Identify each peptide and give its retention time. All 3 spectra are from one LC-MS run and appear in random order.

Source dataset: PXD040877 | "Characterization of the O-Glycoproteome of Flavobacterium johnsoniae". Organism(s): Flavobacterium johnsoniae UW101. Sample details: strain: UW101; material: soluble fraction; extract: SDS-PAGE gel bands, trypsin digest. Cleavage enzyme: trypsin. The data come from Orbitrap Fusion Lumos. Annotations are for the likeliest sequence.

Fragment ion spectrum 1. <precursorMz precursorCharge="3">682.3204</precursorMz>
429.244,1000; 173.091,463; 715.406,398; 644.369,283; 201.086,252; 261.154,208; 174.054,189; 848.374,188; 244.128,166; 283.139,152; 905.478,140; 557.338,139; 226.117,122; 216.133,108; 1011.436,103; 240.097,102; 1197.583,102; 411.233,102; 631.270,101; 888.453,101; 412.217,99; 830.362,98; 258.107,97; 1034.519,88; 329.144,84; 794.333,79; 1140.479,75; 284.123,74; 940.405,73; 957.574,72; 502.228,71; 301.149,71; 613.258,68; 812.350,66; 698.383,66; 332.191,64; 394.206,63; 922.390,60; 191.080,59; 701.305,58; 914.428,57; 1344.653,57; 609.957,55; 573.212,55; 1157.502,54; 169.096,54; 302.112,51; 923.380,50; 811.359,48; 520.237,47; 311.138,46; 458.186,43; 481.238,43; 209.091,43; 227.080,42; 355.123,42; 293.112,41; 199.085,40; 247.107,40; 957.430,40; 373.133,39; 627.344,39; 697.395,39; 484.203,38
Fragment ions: y4 429.244, a2 173.091, y7 715.406, y6 644.369, b2 201.086, y2 261.154, b7 848.374, y2-NH3 244.128, int. PAN 283.139, y8 905.478, y5 557.338, int. SK 216.133, b8 1011.436, int. EQ-H2O 240.097, y10 1197.583, y4-H2O 411.233, y8-NH3 888.453, y4-NH3 412.217, b7-H2O 830.362, int. EQ 258.107, y9 1034.519, b3 329.144, b9 1140.479, a3 301.149, y7-NH3 698.383, y3 332.191, b6 701.305, y15-NH3++ 914.428, y11 1344.653, b5 573.212, int. PA 169.096, int. EDKF 520.237, int. FY 311.138, b4 458.186, int. QED-H2O 355.123, int. YE 293.112, int. QED 373.133, y6-NH3 627.344, y7-H2O 697.395
Sequence: AEQEDKFYEW[+3.9949]ASKPANK
Est. probability: 90%
Eluted at 26.1 min

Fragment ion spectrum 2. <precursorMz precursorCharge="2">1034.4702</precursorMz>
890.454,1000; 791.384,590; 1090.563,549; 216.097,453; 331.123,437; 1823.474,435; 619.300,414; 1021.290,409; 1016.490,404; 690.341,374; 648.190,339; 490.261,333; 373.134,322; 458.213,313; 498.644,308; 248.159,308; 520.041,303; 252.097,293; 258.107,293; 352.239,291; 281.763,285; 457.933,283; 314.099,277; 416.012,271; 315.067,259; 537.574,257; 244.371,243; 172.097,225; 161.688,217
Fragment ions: y8 890.454, y7 791.384, y10 1090.563, b2 216.097, b3 331.123, y5 619.300, y6 690.341, y4 490.261, int. QDE 373.134, y2 248.159, int. EQ 258.107, b3-NH3 314.099
Sequence: SQDEQENFTVVTAENQTK
Est. probability: 99%
Eluted at 29.3 min

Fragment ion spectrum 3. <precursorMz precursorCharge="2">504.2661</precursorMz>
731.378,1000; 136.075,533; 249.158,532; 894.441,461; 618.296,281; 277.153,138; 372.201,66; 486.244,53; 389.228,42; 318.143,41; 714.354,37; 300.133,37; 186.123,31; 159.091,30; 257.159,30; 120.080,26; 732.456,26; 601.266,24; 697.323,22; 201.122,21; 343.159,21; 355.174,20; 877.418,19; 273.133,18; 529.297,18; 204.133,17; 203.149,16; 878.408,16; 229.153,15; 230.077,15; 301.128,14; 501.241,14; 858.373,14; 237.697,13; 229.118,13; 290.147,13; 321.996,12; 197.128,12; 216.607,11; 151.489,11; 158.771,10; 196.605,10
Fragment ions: y5 731.378, imm. Y 136.075, a2 249.158, y6 894.441, y4 618.296, b2 277.153, y2-NH3 372.201, y3-NH3 486.244, y2 389.228, y5-NH3 714.354, y1-NH3 186.123, imm. W 159.091, y4-NH3 601.266, int. LD-CO 201.122, int. LDN 343.159, y6-NH3 877.418, int. NW-CO 273.133, y1 203.149, int. DN 230.077, int. NW 301.128, int. LD 229.118
Sequence: IYLDNWR[+28.0313]
Est. probability: 90%
Eluted at 35.5 min